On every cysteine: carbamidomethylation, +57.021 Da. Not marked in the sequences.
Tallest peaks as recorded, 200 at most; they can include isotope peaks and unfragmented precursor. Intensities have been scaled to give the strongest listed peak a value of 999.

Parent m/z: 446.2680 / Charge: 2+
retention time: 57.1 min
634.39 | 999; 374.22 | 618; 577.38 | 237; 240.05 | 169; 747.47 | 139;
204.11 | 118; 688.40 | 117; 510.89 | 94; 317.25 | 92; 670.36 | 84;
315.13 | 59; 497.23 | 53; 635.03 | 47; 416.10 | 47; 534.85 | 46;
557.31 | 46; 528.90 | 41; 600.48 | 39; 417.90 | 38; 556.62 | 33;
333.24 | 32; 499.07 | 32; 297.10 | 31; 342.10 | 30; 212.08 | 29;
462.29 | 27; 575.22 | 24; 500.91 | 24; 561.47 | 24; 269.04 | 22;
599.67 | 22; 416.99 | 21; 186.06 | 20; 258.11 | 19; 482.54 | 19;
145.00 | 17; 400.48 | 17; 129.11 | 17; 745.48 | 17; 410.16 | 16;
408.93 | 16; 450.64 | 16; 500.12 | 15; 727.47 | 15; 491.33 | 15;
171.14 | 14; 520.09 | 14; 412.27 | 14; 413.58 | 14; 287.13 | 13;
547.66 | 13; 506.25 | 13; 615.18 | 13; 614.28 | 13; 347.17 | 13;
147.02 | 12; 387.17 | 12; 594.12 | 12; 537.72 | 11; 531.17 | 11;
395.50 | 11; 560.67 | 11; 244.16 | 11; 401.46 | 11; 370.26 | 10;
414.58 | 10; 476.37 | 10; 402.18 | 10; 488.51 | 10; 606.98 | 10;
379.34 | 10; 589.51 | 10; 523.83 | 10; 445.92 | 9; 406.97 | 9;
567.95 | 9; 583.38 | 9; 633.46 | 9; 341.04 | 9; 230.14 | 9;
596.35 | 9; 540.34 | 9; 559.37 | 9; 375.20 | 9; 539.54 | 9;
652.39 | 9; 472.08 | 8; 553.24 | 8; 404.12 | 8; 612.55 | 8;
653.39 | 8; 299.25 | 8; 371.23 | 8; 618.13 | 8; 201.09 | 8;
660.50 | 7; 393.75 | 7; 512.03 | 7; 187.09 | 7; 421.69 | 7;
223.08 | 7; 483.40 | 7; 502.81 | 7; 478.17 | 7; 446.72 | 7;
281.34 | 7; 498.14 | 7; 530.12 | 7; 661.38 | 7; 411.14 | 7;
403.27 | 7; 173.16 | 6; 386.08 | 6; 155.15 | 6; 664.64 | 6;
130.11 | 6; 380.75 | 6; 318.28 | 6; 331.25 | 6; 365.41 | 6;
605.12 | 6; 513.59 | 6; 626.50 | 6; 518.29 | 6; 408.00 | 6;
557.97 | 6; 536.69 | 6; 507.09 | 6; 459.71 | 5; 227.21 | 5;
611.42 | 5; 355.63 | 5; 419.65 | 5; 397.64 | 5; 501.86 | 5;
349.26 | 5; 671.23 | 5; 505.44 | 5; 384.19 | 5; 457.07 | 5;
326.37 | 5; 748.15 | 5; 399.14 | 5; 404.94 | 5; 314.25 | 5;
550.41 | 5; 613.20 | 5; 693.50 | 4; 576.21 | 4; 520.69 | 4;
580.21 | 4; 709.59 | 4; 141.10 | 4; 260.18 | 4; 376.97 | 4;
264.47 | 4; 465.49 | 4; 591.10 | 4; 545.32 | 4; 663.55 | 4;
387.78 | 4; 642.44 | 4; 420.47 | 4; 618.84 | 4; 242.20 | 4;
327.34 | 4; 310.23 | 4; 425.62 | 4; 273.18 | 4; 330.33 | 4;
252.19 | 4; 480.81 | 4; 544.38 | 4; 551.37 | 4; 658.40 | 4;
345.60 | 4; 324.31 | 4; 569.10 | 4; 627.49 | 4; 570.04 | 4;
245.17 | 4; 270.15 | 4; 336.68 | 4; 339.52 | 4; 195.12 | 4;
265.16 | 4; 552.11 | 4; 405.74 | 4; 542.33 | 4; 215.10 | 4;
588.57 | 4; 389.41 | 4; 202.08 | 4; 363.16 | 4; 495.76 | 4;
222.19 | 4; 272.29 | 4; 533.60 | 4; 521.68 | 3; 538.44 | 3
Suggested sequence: GSIGFLLGK
How sure: secure, 99%
Bonds covered: 7 of 8; Measured neutral mass: 890.521 Da
What each peak is: 204.11 = y2, 317.25 = y3, 577.38 = y5, 634.39 = y6, 747.47 = y7, 374.22 = y7²⁺, 417.90 = y8²⁺, 315.13 = b4, 462.29 = b5, 575.22 = b6, 688.40 = b7, 186.06 = y2-H2O, 240.05 = b3-H2O, 297.10 = b4-H2O, 557.31 = b6-H2O, 670.36 = b7-H2O, 576.21 = b6 iso1, 671.23 = b7-H2O iso1

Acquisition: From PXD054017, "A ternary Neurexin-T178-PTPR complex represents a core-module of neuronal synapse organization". Species in the dataset: Mus musculus and Rattus norvegicus. Sample details: material: brain membrane fraction; treatment: affinity purification with anti-NRX1A; method: Orbitrap Elite, CID top10. Proteins were digested with trypsin. Dissociation method: CID. Fragment masses are of low resolution, good to about 0.5 m/z.